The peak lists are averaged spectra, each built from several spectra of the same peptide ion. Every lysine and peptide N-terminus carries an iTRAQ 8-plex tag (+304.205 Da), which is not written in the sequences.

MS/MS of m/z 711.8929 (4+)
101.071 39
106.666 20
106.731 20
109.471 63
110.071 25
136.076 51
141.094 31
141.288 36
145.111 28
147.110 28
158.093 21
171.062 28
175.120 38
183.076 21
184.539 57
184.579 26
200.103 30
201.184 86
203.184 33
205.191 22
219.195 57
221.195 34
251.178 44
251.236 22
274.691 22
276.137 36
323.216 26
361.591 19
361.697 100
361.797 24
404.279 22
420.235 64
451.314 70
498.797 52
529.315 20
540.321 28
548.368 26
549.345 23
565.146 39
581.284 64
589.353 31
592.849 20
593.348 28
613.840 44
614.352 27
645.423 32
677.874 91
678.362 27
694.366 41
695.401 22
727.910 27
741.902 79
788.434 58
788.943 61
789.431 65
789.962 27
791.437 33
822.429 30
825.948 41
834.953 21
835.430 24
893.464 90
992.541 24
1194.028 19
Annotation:
imm. Q: 101.07
y1-NH3: 158.09
y1: 175.12
b1: 420.24
b4 2+: 498.80
b5-H2O 2+: 540.32
y4: 581.28
b6 2+: 613.84
b6 2+ isotope: 614.35
b7 2+: 677.87
y5: 694.37
b8 2+: 741.90
b9 2+: 791.44
y6: 822.43
b10-H2O 2+: 825.95
b10 2+: 834.95
y7: 893.46
y8: 992.54
Candidate sequences:
#1 DSGKTEQQVSALVAQIFQMR [very high]
Elemental formula: C109[13C]14H206N34[15N]2O38S | Share of listed intensity explained: 34% | Residues whose order the peaks leave open: S2-K4, T5-E6, A11-L12, F17-M19

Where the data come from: The sample is from Arabidopsis thaliana. MS/MS fragmentation: HCD.